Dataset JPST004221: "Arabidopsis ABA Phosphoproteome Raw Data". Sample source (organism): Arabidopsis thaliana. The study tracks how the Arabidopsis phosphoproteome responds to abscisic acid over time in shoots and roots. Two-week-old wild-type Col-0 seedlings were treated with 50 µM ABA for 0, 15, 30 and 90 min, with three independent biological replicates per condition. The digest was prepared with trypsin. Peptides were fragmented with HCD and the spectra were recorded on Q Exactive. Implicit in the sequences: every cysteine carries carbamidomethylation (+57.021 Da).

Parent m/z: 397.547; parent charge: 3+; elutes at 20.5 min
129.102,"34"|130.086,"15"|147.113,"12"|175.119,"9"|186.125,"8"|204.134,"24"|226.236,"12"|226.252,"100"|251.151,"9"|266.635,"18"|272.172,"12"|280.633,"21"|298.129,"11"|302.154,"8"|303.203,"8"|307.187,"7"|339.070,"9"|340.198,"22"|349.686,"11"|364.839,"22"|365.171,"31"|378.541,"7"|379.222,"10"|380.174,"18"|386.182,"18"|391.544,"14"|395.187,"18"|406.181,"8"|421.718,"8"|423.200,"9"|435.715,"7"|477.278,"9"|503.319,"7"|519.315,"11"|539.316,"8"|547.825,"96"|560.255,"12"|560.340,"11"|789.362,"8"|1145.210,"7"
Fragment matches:
y1 +K 147.113
y2 +G 204.134
y3 +V 303.203
y5 +TV 503.319
y6 +G 560.340
y10+++ 340.198
y11+++ +D 378.541
b4 423.200
b5 +H 560.255
b5++ 280.633
b8 +AGT 789.362
b8++ 395.187
y1-H2O 129.102
y1-NH3 130.086
y2-H2O 186.125
y7-H2O++ 307.187
b8-H2O++ 386.182
b9-H2O++ 435.715
p-H2O+++ 391.544
Top hit: GDHIHAGTVVGK
Confidence in the match: 0.99
Alternatives: none
PTMs: none
Theoretical neutral mass: 1189.6204 Da
Bonds covered: 10 of 11
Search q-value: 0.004
Protein: Ribulose bisphosphate carboxylase large chain (rbcL, O03042)
Organism: Arabidopsis thaliana
Observed mass: 1189.619 Da
Cleavage: one end was not made by the enzyme